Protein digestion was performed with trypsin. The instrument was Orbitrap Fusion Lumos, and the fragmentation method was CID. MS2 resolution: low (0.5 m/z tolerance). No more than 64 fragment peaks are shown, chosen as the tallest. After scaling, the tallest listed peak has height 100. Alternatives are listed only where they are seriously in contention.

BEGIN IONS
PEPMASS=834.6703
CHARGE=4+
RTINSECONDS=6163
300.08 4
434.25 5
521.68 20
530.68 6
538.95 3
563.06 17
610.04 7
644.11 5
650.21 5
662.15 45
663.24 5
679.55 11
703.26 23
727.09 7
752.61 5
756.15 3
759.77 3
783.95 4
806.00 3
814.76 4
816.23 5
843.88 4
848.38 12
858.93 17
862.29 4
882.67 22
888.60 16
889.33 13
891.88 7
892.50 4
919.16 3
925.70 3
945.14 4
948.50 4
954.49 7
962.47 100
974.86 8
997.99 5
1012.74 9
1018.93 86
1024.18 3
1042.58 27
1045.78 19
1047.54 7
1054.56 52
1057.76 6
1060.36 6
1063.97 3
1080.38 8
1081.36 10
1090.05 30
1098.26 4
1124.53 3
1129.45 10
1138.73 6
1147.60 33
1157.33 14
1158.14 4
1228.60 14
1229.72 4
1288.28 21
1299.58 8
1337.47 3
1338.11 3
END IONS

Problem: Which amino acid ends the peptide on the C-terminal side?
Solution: K, lysine.

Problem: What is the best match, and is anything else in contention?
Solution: TVVLGIRPEDVHDSEEFIAAN[-17.0265]PDSVVESTVK
Confidence: high, 90%

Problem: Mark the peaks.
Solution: b3 (300.08), y4 (434.25), y10^2 (530.68), y5 (563.06), y6 (662.15), y6+i (663.24), b18^3 (679.55), b19^3 (703.26), b14^2 (759.77), y8 (848.38), b16^2 (888.60), b9-NH3 (948.50), b17^2 (962.47), y28^3 (1012.74), b18^2 (1018.93), b19^2 (1054.56), y10 (1060.36), b10 (1080.38), b20-NH3^2 or b20-H2O^2 (1081.36), b20^2 (1090.05), b21-H2O^2 (1129.45), b21^2 (1138.73), y11 (1157.33), y11+i (1158.14), y12 (1228.60), y12+i (1229.72), b24^2 (1288.28), b25^2 (1337.47)

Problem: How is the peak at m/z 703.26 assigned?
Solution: The ion observed at m/z 703.26 is b19^3. It represents the first 19 residues (TVVLGIRPEDVHDSEEFIA), charge 3+.

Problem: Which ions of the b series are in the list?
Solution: b3, b10, b14, b16, b17, b18, b19, b20, b21, b24 and b25.

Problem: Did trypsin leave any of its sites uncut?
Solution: No.